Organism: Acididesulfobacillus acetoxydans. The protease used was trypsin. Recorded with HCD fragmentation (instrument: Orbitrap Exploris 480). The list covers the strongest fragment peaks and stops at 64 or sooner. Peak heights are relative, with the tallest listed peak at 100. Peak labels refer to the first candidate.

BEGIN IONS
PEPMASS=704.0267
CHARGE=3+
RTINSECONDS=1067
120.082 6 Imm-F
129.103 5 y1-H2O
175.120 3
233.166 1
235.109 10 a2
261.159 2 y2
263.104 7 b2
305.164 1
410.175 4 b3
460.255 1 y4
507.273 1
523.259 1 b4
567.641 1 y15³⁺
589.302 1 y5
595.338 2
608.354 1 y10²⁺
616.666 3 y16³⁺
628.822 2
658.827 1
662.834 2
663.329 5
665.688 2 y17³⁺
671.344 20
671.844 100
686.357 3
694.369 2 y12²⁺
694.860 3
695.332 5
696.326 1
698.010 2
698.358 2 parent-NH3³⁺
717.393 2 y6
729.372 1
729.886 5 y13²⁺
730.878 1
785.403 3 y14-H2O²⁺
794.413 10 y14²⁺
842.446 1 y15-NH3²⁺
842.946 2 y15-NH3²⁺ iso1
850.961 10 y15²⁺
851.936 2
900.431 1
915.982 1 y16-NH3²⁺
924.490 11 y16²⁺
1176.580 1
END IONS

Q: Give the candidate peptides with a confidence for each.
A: DFFLEAGDRDKVKEAQNK, probability 0.99